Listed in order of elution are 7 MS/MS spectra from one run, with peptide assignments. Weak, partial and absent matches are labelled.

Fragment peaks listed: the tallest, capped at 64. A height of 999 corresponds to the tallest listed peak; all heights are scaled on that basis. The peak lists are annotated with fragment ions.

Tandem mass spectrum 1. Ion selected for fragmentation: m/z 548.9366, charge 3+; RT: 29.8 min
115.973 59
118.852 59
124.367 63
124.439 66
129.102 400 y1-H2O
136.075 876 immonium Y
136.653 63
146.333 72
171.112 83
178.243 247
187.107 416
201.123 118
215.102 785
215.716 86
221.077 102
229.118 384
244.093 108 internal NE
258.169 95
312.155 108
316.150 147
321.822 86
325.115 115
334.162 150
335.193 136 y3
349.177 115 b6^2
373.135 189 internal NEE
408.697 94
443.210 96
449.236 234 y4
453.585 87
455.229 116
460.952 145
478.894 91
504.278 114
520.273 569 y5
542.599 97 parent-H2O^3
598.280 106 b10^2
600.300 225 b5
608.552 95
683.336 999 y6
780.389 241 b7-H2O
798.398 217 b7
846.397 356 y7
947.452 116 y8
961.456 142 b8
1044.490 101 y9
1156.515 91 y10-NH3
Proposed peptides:
* VKNEEPTYYANTSK picked at isotope +1: 99%
Cleavages seen: 7 of 13
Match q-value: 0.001
Observed mass: 1643.788 Da (M+1 peak)

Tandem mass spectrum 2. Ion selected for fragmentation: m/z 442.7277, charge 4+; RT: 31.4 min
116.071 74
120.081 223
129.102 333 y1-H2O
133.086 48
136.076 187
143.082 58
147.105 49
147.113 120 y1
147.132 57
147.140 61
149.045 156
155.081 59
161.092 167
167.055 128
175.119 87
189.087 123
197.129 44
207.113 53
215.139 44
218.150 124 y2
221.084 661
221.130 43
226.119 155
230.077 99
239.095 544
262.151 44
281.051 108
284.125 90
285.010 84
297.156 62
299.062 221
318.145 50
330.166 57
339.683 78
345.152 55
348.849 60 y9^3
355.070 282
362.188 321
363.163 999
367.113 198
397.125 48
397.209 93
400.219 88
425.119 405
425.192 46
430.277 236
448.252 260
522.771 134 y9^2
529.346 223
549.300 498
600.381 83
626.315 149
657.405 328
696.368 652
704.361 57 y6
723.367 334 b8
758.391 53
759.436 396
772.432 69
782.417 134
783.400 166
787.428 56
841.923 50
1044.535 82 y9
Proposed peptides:
* AVPGEPATPDKKENDAK picked at isotope +1: 45%
* something unlisted: 55%
Observed mass: 1766.882 Da (M+1 peak)

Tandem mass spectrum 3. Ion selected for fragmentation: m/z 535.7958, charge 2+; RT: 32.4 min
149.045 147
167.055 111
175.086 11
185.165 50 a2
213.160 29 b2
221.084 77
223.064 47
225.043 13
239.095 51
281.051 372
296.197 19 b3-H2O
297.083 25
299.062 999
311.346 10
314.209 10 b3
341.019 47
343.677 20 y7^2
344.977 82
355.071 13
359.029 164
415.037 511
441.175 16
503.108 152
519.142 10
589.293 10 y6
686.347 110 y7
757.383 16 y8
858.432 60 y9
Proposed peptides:
* VITAPGGNDVK: 85%
* something unlisted: 15%
Cleavages seen: 4 of 10
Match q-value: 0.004
Observed mass: 1069.577 Da

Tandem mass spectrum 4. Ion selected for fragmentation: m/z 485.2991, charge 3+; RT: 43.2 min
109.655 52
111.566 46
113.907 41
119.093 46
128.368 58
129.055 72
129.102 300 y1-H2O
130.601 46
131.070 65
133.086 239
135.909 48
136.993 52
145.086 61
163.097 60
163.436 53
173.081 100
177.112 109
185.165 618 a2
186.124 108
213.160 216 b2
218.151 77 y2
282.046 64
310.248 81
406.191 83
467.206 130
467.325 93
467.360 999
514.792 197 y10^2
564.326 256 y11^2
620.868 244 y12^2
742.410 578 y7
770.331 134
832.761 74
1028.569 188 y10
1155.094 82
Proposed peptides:
* IVLVGTKPVAQEAK picked at isotope +1: 90%
Cleavages seen: 5 of 13
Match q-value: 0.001
Observed mass: 1452.875 Da (M+1 peak)

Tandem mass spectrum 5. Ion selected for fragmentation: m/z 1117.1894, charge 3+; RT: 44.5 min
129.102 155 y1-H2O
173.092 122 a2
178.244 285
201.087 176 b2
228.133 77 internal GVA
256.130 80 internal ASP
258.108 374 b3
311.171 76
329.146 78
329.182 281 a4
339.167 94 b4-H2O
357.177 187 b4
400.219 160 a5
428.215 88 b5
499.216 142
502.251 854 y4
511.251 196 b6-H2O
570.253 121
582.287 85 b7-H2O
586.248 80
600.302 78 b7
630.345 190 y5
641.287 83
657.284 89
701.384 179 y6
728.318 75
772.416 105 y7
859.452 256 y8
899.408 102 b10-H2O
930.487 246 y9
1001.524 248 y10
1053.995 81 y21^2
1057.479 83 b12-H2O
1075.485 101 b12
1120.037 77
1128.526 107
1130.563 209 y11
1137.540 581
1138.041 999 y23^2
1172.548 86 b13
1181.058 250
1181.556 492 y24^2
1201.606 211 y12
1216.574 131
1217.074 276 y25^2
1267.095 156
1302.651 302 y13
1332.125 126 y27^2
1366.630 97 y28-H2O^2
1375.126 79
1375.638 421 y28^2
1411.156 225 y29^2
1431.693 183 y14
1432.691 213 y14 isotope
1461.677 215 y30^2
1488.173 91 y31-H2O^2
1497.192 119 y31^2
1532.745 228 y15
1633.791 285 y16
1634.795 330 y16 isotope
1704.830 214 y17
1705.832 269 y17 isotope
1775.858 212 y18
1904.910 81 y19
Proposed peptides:
* AEGVATASETASPASN(+0.98)EAATTETAEAASAAKPEEK: 80%
* AEGVATASETASPASNEAATTETAEAASAAKPEEK picked at isotope +1: 15%
Observed mass: 3348.546 Da

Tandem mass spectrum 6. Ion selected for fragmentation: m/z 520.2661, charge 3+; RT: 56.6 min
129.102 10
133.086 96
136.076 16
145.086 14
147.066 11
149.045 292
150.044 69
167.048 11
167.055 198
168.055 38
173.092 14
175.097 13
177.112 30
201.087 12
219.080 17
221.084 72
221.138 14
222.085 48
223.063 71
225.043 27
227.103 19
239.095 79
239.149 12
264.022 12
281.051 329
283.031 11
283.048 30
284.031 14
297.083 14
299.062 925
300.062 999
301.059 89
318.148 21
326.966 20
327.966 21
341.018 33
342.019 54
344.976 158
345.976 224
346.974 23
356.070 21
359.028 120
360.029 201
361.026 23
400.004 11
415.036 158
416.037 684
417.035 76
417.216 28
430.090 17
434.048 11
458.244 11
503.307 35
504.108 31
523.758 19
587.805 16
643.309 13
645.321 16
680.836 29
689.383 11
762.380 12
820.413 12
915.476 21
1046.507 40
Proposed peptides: no confident match
Observed mass: 1557.776 Da

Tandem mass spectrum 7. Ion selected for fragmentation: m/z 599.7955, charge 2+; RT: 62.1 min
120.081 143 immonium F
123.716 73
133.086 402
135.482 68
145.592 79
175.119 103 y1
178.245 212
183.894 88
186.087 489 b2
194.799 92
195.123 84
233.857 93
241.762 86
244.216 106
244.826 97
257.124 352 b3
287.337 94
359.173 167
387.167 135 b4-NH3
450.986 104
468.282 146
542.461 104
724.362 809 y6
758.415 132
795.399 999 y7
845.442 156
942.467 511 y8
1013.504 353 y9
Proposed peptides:
* ANAFAGYTEVR: 99%
Cleavages seen: 5 of 10
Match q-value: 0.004
Observed mass: 1197.576 Da

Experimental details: Material from Streptococcus pneumoniae was analysed. Surface proteomics of 11 genetically diverse clinical Streptococcus pneumoniae strains, selected by pan-genome analysis, to find species-specific protein and peptide biomarkers for diagnostics and treatment targets. Each strain was surface-shaved with trypsin in three biological replicates and analysed by label-free LC-MS/MS. Sample conditions: strain: CCUG 17113; material: intact cells (surface-shaved peptides); medium: Columbia agar with 5% horse blood; time: 18 h (stationary phase); extract: trypsin surface shaving; method: Orbitrap Fusion Lumos, DDA. The protease here was trypsin.